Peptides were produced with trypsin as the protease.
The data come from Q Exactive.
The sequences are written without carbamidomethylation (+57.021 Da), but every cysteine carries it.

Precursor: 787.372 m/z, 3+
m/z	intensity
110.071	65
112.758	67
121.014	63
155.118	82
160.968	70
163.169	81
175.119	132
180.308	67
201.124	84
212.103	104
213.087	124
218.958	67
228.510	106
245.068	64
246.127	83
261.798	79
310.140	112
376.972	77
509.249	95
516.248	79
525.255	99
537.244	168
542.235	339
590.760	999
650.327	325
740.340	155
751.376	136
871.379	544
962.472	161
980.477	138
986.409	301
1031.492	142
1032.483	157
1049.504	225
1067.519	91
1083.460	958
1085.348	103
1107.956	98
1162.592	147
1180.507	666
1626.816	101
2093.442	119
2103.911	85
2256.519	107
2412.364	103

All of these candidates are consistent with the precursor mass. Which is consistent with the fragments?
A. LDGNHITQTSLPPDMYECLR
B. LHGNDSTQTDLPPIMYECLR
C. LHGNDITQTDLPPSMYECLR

A

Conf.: confident, 99%
Peak assignments:
ion	m/z
imm. H	110.071
y1	175.119
a2	201.124
int. PD	213.087
int. PPD	310.140
a5	509.249
b10-H2O++	525.255
b5	537.244
y8++	542.235
y9++	590.760
b6	650.327
y5	740.340
b7	751.376
y6	871.379
b9-H2O	962.472
b9	980.477
y7	986.409
b10-H2O	1049.504
b10	1067.519
y8	1083.460
b11-H2O	1162.592
y9	1180.507